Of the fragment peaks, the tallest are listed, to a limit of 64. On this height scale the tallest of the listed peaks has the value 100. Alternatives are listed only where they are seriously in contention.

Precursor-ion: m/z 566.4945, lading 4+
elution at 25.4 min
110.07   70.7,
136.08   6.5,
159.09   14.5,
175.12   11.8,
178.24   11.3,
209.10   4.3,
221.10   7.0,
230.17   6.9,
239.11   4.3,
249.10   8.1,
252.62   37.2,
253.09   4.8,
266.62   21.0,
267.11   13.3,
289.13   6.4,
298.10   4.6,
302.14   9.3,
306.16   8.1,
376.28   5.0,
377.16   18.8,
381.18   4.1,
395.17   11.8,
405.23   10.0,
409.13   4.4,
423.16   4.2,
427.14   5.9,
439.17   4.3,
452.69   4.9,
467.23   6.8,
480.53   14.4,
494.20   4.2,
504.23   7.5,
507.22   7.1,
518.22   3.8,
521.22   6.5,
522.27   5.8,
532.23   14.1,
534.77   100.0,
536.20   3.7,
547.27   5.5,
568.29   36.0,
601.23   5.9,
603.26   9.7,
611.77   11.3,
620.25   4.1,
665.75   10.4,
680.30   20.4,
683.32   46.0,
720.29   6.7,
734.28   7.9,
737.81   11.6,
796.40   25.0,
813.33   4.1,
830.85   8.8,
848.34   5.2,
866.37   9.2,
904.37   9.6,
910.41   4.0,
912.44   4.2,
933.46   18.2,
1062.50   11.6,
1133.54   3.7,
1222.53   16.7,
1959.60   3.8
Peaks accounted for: 175.12 y(1) | 306.16 y(2) | 405.23 y(3) | 568.29 y(4) | 683.32 y(5) | 796.40 y(6) | 933.46 y(7) | 467.23 y(7)^2+ | 1062.50 y(8) | 1222.53 y(9) | 611.77 y(9)^2+ | 680.30 y(10)^2+ | 737.81 y(11)^2+ | 830.85 y(12)^2+ | 866.37 y(13)^2+ | 267.11 b(2) | 395.17 b(3) | 532.23 b(4) | 266.62 b(4)^2+ | 603.26 b(5) | 302.14 b(5)^2+ | 904.37 b(7) | 452.69 b(7)^2+ | 521.22 b(8)^2+ | 601.23 b(9)^2+ | 665.75 b(10)^2+ | 734.28 b(11)^2+ | 848.34 b(13)^2+ | 620.25 b(14)^3+ | 289.13 y(2)-17 | 249.10 b(2)-18 | 377.16 b(3)-18 | 239.11 a(2) | 504.23 a(4) | 209.10 int(HA) | 253.09 int(DH) | 298.10 int(HC[+57.0215]) | 409.13 int(HC[+57.0215]E-18) | 427.14 int(HC[+57.0215]E) | 439.17 int(WDH) | 110.07 immonium H | 136.08 immonium Y | 159.09 immonium W
Rank 1: HEQHAWDHC[+57.0215]EHLDYVMR (99%)
Elemental formula: C97H135N31O29S2
Share of listed intensity explained: 69%
Backbone bonds with an ion: 15 of 16
Protein's organism: Felis catus
Observed mass: 2261.949 Da

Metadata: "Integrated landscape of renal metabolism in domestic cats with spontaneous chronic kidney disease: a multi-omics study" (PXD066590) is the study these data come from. This one is from Felis catus. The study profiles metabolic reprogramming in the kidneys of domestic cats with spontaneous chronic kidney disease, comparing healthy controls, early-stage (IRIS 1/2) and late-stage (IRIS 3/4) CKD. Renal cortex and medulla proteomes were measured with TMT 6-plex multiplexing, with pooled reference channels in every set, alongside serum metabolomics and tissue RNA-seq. Protease: trypsin. Acquisition was done on Orbitrap Fusion Lumos.